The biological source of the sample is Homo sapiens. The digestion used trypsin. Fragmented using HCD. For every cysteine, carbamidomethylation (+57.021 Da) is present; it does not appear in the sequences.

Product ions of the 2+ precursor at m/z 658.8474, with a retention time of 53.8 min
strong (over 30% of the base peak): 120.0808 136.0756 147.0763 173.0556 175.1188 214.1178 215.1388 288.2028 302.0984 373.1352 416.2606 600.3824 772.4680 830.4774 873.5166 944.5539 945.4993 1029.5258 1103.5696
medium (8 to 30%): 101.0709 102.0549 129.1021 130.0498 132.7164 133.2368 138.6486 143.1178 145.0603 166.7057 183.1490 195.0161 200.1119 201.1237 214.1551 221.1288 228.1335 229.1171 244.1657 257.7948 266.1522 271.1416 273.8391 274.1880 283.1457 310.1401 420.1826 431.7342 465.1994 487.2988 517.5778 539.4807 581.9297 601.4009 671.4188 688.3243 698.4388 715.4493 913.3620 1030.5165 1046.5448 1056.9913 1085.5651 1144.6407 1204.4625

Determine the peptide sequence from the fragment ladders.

The neutral mass calculated from the precursor m/z 658.8474 and charge 2+ is 1315.680 Da.

With water plus a proton (19.018) as the starting point, the y ladder from the C-terminus reads:
y1 175.1188: +156.1010 = R
y(n) 416.2606: +241.1418 = a gap that may be L/I + Q (this step gives no order)
y(n) 487.2988: +71.0382 = A
y(n) 600.3824: +113.0836 = L/I
y(n) 671.4188: +71.0364 = A
y(n) 772.4680: +101.0492 = T
y(n) 873.5166: +101.0486 = T
y(n) 944.5539: +71.0373 = A
y(n) 1144.6407: +200.0868 = a gap that may be A + E (this step gives no order)
Last y ion to MH+: 172.05 = a gap that may be D + G (this step gives no order)

b series, reading in from the N-terminus, initial value a proton (1.007):
b(n) 173.0556: +172.0483 = a gap that may be D + G (this step gives no order)
b(n) 302.0984: +129.0428 = E
b(n) 373.1352: +71.0368 = A

These steps get as far as [172.0483]EAATTALA[241.1418]R, leaving the gaps open. Any L could be I.

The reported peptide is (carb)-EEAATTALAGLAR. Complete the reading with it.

The gap of 172.0483 is (carb)-E, calculated 172.048.
The gap of 241.1418 is GLA, calculated 241.143.
The whole peptide comes to 1315.673 Da, against 1315.680 measured.

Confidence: very high, 99%
Labelled peaks: {"173.0556": "b1", "302.0984": "b2", "873.5166": "y9", "373.1352": "b3", "175.1188": "y1", "772.4680": "y8", "600.3824": "y6", "416.2606": "y4", "944.5539": "y10", "671.4188": "y7", "102.0549": "imm E", "487.2988": "y5", "145.0603": "a1", "1144.6407": "y12"}